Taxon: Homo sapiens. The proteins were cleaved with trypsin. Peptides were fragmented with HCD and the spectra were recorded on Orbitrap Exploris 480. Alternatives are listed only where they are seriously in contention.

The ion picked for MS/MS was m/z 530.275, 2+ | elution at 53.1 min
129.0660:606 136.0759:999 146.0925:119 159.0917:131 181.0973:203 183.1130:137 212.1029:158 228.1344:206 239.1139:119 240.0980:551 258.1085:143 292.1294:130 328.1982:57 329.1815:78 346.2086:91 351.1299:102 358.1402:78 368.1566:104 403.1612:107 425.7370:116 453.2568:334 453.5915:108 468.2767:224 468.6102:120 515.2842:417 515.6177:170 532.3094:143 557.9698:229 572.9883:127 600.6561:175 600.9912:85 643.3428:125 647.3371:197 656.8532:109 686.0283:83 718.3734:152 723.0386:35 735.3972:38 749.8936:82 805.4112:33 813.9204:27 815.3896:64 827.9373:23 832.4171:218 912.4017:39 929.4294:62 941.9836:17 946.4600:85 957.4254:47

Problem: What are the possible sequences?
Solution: LNNADSVQAK [confident]

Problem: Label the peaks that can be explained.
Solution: 228.1344 -> b2, 328.1982 -> y3-H2O, 329.1815 -> y3-NH3, 346.2086 -> y3, 515.2842 -> y5-NH3, 532.3094 -> y5, 647.3371 -> y6, 718.3734 -> y7, 815.3896 -> y8-NH3, 832.4171 -> y8, 929.4294 -> y9-NH3, 946.4600 -> y9

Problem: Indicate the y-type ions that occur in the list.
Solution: y3, y5, y6, y7, y8 and y9.